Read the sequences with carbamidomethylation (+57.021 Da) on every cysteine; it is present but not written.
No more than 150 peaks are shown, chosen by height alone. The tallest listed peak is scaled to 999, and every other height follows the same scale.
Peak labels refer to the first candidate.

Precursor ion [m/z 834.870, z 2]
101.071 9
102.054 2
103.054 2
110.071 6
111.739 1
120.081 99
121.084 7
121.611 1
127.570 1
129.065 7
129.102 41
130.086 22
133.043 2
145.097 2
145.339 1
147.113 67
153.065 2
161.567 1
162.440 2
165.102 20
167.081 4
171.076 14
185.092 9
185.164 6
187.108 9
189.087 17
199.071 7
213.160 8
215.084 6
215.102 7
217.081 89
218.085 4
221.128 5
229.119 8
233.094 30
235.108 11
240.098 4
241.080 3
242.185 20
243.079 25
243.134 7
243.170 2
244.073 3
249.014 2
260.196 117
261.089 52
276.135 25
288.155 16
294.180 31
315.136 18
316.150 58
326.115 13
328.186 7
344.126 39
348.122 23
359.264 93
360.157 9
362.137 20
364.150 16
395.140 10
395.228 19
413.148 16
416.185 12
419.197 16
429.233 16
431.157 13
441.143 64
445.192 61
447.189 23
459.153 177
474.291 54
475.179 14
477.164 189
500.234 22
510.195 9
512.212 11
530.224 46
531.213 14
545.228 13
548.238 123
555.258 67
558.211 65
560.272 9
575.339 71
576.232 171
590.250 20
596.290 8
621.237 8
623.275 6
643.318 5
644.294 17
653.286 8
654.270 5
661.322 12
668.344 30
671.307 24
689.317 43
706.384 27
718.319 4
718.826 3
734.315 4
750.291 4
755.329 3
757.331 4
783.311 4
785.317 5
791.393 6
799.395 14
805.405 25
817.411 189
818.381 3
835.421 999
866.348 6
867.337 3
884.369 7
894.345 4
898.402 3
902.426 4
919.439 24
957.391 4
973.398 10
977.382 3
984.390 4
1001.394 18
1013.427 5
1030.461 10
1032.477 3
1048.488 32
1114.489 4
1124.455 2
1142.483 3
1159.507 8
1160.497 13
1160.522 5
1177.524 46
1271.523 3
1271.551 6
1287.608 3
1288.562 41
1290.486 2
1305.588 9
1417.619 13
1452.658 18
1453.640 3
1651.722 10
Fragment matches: immonium F (120.081) | b2 (217.081) | y4 (555.258) | y1 (147.113) | y9 (1177.524) | y1-H2O (129.102) | y10-NH3 (1288.562) | y8 (1048.488) | y2 (294.180) | y5 (668.344) | y6 (805.405) | y7 (919.439) | y1-NH3 (130.086) | y3 (395.228) | b8 (1001.394) | y11 (1452.658) | y10-H2O 2+ (644.294) | a2 (189.087) | b3 (364.150) | b4-NH3 (475.179) | y9-NH3 (1160.497) | a8 (973.398) | y10 (1305.588) | immonium Q (101.071) | EENH internal (510.195) | y9-H2O (1159.507) | immonium F isotope (121.084) | b2-H2O (199.071) | immonium H (110.071) | y11-NH3 2+ (718.319) | b2 isotope (218.085) | y7-NH3 (902.426) | b9 (1114.489) | b6 (750.291) | y11-NH3 2+ isotope (718.826) | immonium E (102.054) | immonium C(cam) (133.043)
Best match: TDFQEENHICTFK [very high]
Mods: only the fixed ones | Theoretical neutral mass: 1667.7250 Da | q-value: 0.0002 | Order not fixed by the main ion series: T1-D2

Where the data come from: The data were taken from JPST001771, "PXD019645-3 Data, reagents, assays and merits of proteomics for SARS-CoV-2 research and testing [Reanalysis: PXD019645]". Experimental condition: material: cells. The proteins had been digested by trypsin. MS instrument: Orbitrap Fusion Lumos.